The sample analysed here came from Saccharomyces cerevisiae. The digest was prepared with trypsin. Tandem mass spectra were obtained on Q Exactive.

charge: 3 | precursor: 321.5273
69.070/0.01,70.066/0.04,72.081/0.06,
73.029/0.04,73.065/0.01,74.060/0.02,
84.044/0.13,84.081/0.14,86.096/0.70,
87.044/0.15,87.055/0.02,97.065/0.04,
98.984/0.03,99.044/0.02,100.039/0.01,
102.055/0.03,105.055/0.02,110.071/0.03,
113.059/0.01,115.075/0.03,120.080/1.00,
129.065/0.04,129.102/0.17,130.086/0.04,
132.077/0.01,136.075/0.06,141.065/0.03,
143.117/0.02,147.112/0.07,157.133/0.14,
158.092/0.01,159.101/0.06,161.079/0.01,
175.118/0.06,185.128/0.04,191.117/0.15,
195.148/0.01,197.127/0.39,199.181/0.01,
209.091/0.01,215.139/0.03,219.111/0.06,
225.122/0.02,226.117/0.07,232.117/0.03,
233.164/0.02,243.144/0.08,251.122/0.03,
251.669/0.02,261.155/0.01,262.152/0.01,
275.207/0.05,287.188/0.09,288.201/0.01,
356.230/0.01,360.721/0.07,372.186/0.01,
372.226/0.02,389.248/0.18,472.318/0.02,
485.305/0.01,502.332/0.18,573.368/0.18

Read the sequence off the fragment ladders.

Precursor m/z = 321.5273, charge = 3+, neutral mass = 961.560 Da.

y ladder (C-terminus first), start = water + proton (19.018):
y1 147.112: +128.094 = K
y2 275.207: +128.095 = K
y3 389.248: +114.041 = N
y4 502.332: +113.084 = L/I
y5 573.368: +71.036 = A
End of the y ladder to MH+: 389.20 = residues not identified by this step

The steps fix [389.20]ALNKK, where a mass stands for residues that they leave open. L is written for L/I.

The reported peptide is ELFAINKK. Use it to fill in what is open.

ELF weighs 389.195, for the gap of 389.20.
Whole peptide: calculated 961.560 Da, measured 961.560.

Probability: 0.99
Assigned peaks:
y(1)²⁺	74.060
imm E-H2O	84.044
imm K-NH3	84.081
imm L/I	86.096
imm N	87.055
a(1)	102.055
imm F	120.080
y(1)-H2O	129.102
y(1)-NH3	130.086
y(1)	147.112
int. AI-CO	157.133
int. AI	185.128
int. FA-CO	191.117
a(2)	215.139
int. FA	219.111
b(2)-H2O	225.122
int. NK	243.144
y(4)²⁺	251.669
y(2)	275.207
y(5)²⁺	287.188
int. INK	356.230
y(6)²⁺	360.721
b(3)-H2O	372.186
y(3)-NH3	372.226
y(3)	389.248
y(4)-NH3	485.305
y(4)	502.332
y(5)	573.368